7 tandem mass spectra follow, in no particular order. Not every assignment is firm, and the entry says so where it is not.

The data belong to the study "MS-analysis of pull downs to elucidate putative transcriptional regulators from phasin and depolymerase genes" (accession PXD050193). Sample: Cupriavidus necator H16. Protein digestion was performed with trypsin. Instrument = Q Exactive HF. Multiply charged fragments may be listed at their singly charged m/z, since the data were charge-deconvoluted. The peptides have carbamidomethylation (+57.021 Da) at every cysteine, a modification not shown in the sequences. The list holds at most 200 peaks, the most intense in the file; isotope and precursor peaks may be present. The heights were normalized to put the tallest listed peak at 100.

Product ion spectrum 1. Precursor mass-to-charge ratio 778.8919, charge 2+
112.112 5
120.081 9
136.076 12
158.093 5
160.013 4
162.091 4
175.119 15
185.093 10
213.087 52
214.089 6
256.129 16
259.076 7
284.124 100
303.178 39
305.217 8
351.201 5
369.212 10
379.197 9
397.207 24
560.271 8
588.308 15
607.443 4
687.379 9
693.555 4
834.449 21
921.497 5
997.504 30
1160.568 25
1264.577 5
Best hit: [Delta:H(2)C(2)]-EGALYYFVGIDGAR
Reliability: 0.90
Other possibilities: -
Intensity explained: 89%
Species: Cupriavidus necator
Order taken from the database: E1-G2, G9-D11, G12-A13
Fragment matches: y1 +R = 175.119; y3 +GA = 303.178; y6 +GID = 588.308; y7 +V = 687.379; y8 +F = 834.449; y9 +Y = 997.504; y10 +Y = 1160.568; b2 +[Delta:H(2)C(2)]-EG = 213.087; b3 +A = 284.124; b4 +L = 397.207; b5 +Y = 560.271; y1-NH3 = 158.093; b4-H2O = 379.197; a2 = 185.093; a3 = 256.129; a4 = 369.212; immonium F = 120.081; immonium Y = 136.076; b2 M+1 = 214.089

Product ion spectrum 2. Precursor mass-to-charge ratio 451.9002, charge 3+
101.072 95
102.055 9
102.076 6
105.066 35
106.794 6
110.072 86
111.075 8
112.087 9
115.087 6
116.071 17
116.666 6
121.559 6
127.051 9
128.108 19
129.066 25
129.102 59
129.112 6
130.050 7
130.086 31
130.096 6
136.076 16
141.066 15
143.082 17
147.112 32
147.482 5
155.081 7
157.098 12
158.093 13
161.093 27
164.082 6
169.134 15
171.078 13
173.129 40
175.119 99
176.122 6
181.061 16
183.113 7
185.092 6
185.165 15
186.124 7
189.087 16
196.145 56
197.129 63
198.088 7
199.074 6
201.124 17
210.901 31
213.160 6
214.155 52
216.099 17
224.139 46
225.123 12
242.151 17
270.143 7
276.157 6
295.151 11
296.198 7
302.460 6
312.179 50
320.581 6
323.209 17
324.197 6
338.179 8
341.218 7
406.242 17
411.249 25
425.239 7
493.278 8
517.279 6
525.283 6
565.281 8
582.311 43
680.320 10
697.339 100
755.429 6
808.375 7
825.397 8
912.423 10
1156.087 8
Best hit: QLVTSQN[Deamidated]GNVHR
Reliability: 0.99
Other possibilities: -
Molecular formula: C55H92N20O20
Intensity explained: 58%
Species: Cupriavidus necator
Order taken from the database: Q1-L2, G8-N9
Fragment matches: y1 +R = 175.119; y2 +H = 312.179; y3 +V = 411.249; y5 +GN = 582.311; y6 +N[Deamidated] = 697.339; y7 +Q = 825.397; y8 +S = 912.423; b2 +QL = 242.151; b3 +V = 341.218; y1-NH3 = 158.093; y2-NH3 = 295.151; y5-NH3 = 565.281; y7-NH3 = 808.375; b2-H2O = 224.139; b2-NH3 = 225.123; b3-H2O = 323.209; b4-NH3 = 425.239; a1 = 101.072; a2 = 214.155; TS-CO internal = 161.093; TS-H2O internal = 171.078; VT-CO internal = 173.129; VT-H2O internal = 183.113; LV-CO internal = 185.165; TS internal = 189.087; SQ-H2O internal = 198.088; VT internal = 201.124; LV internal = 213.160; SQ internal = 216.099; immonium H = 110.072; immonium R-NH3 = 112.087; a1 M+1 = 102.076; immonium H M+1 = 111.075; y1 M+1 = 176.122

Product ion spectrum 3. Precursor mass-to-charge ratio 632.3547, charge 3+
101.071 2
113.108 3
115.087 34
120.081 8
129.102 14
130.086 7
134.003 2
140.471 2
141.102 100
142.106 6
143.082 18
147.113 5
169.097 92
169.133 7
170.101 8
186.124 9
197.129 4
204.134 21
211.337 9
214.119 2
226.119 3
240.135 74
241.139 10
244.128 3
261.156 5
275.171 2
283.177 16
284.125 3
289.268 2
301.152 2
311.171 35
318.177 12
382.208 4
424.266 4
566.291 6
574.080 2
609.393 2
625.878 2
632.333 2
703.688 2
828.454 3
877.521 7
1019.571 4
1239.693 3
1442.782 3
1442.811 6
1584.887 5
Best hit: unassigned

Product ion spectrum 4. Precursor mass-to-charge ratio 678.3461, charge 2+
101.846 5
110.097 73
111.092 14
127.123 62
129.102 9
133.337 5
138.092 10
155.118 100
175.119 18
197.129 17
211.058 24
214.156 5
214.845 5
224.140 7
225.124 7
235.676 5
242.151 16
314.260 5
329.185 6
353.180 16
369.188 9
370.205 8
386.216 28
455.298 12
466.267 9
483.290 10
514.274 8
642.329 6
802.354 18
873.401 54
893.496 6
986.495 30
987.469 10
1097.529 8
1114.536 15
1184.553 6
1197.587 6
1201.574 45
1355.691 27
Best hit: [Delta:H(2)C(2)]-KSQIACQQPNR
Reliability: 0.90
Other possibilities: -
Intensity explained: 72%
Species: Cupriavidus necator
Order taken from the database: P9-N10
Fragment matches: y1 +R = 175.119; y3 +PN = 386.216; y4 +Q = 514.274; y5 +Q = 642.329; y6 +C = 802.354; y7 +A = 873.401; y8 +I = 986.495; y9 +Q = 1114.536; y10 +S = 1201.574; b1 +[Delta:H(2)C(2)]-K = 155.118; b2 +S = 242.151; b3 +Q = 370.205; b4 +I = 483.290; y3-NH3 = 369.188; y9-NH3 = 1097.529; y10-NH3 = 1184.553; b2-H2O = 224.140; b2-NH3 = 225.124; b3-NH3 = 353.180; b4-NH3 = 466.267; a1 = 127.123; a2 = 214.156; a4 = 455.298; precursor = 1355.691

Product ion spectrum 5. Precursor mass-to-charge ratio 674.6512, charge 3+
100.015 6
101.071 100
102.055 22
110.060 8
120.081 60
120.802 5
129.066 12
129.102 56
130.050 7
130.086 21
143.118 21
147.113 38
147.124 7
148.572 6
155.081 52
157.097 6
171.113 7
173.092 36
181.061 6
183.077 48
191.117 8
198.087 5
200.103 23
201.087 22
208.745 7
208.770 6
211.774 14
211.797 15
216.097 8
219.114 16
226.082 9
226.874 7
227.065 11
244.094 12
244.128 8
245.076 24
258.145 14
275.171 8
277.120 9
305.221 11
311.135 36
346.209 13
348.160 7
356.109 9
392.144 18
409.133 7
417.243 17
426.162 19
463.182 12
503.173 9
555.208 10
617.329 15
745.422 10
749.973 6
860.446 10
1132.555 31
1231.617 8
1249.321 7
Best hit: EAQDEFAVGSQN[Deamidated]KAEAAQK
Reliability: 0.95
Other possibilities: -
Molecular formula: C84H132N24O34
Intensity explained: 78%
Species: Cupriavidus necator
Order taken from the database: E1-A2, Q3-A7, G9-Q11, A14-E15
Fragment matches: y1 +K = 147.113; y2 +Q = 275.171; y3 +A = 346.209; y4 +A = 417.243; y6 +AE = 617.329; y7 +K = 745.422; y8 +N[Deamidated] = 860.446; y11 +GSQ = 1132.555; y12 +V = 1231.617; b2 +EA = 201.087; y1-H2O = 129.102; y1-NH3 = 130.086; y2-NH3 = 258.145; b2-H2O = 183.077; b3-H2O = 311.135; b4-H2O = 426.162; b5-H2O = 555.208; a1 = 102.055; a2 = 173.092; AV-CO internal = 143.118; VG internal = 157.097; AV internal = 171.113; FA-CO internal = 191.117; SQ-H2O internal = 198.087; AQ internal = 200.103; SQ internal = 216.097; FA internal = 219.114; DE-H2O internal = 227.065; QD internal = 244.094; N[Deamidated]K internal = 244.128; DE internal = 245.076; EF internal = 277.120; DEF internal = 392.144; DEFA internal = 463.182; immonium Q = 101.071; immonium F = 120.081

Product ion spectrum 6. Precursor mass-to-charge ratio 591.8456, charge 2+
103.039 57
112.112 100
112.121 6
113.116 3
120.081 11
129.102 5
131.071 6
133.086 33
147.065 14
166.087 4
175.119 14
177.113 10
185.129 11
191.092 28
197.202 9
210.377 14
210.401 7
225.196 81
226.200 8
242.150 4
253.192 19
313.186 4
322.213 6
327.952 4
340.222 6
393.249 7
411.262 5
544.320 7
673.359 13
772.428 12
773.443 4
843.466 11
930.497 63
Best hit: [Delta:H(2)C(2)]-LLSAVEQGLAR
Reliability: 0.80
Other possibilities: none of these - 0.20
Fragment matches: y1 +R = 175.119; y5 = 544.320; y6 +E = 673.359; y7 +V = 772.428; y8 +A = 843.466; y9 +S = 930.497; b2 +[Delta:H(2)C(2)]-LL = 253.192; b3 +S = 340.222; b4 +A = 411.262; b3-H2O = 322.213; b4-H2O = 393.249; a1 = 112.112; a2 = 225.196; LA internal = 185.129; GLA internal = 242.150; a1 M+1 = 113.116; a2 M+1 = 226.200

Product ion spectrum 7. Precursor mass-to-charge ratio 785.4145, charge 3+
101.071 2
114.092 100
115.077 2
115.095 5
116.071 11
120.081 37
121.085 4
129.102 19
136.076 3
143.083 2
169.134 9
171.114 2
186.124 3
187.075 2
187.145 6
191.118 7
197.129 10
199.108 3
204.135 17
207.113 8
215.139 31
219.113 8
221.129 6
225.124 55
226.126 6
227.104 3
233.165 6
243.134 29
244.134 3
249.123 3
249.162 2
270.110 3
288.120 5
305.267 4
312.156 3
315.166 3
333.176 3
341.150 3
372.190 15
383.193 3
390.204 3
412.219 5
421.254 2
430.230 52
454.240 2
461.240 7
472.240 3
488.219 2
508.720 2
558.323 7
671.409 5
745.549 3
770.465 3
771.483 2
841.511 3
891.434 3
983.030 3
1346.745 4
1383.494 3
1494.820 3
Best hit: [Acetyl]-VTFAADTLFDFDKAVLKPEGK
Reliability: 0.85
Other possibilities: none of these - 0.15
Molecular formula: C110H168N24O33
Intensity explained: 82%
Species: Cupriavidus necator
Order taken from the database: V1-T2, A5-F9, D10-K13, G20-K21
Fragment matches: y2 +GK = 204.135; y3 +E = 333.176; y4 +P = 430.230; y5 +K = 558.323; y6 +L = 671.409; y7 +V = 770.465; y8 +A = 841.511; y8^2+ = 421.254; y12 = 1346.745; y18^2+ = 983.030; b2 +[Acetyl]-VT = 243.134; b3 +F = 390.204; b4 +A = 461.240; y1-H2O = 129.102; y2-H2O = 186.124; y3-H2O = 315.166; y4-H2O = 412.219; b2-H2O = 225.124; b3-H2O = 372.190; a1 = 114.092; a2 = 215.139; AA internal = 143.083; AV internal = 171.114; FA-CO internal = 191.118; PE-CO internal = 199.108; FA internal = 219.113; TF-CO internal = 221.129; PE internal = 227.104; TF internal = 249.123; ADT-H2O internal = 270.110; ADT internal = 288.120; immonium F = 120.081; a1 M+1 = 115.095; immonium F M+1 = 121.085; b2-H2O M+1 = 226.126